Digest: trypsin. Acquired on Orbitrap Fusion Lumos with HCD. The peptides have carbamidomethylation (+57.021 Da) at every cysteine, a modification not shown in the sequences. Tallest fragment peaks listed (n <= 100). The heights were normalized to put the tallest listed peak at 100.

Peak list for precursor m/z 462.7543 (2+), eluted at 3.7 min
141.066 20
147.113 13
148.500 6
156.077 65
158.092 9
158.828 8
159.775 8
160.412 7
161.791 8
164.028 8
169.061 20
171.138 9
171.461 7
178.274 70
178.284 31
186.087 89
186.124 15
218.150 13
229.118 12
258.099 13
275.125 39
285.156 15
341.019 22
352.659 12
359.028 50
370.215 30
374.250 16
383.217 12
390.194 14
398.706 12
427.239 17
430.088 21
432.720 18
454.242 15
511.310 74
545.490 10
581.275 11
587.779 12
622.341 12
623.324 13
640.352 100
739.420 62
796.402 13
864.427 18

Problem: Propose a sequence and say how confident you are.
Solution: ANVEHRAK (confidence 99%)

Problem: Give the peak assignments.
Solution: y1 147.11, y2 218.15, y3 374.25, y4 511.31, y5 640.35, y6 739.42, y6++ 370.22, y7++ 427.24, b2 186.09, b3 285.16, y5-H2O 622.34, y5-NH3 623.32, b2-NH3 169.06, a2 158.09, precursor-NH3++ 454.24, internal VE 229.12

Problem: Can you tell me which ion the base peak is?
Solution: The peak at m/z 640.352 is the ion y5, which here means the last 5 residues (EHRAK), charge 1+.

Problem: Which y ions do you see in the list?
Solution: y1, y2, y3, y4, y5, y6 and y7.

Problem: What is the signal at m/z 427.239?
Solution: That peak, m/z 427.239, is y7++: the last 7 residues (NVEHRAK), charge 2+.